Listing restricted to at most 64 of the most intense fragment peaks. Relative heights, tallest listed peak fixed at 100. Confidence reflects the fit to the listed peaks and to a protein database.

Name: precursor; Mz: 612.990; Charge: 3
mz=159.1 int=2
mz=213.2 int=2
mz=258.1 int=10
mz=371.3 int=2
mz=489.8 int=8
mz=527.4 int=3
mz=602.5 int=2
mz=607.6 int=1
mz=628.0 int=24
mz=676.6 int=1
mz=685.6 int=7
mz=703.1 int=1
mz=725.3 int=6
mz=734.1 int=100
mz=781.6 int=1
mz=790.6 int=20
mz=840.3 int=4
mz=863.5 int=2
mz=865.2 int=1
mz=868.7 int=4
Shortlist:
1) TGVLPDGFAVYDRLTGR [99%]
Mods: none
Molecular formula: C82H129N23O25
Calculated mass: 1835.9530 Da
Cleavages seen: 6 of 16
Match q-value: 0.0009
Measured neutral mass: 1835.948 Da
Residues whose order the peaks leave open: G7-R17
Fragment ions:
159.1  b2
258.1  b3
371.3  b4
489.8  y13^3
527.4  y14^3
628.0  y11^2
685.6  y12^2
734.1  y13^2
790.6  y14^2
840.3  y15^2
868.7  y16^2

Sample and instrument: Conditions of this sample: run type: fraction series; organism: Candidatus Nanohaloarchaeum antarcticus with Halorubrum lacusprofundi (enrichment co-culture); material: cells (whole cell protein extract); extract: SDS-PAGE gel slice, in-gel trypsin digest; fraction: gel slice below 52 kDa. The digestion used trypsin. What were the spectra measured on? Orbitrap Fusion Lumos. Fragment m/z values are accurate only to about 0.5.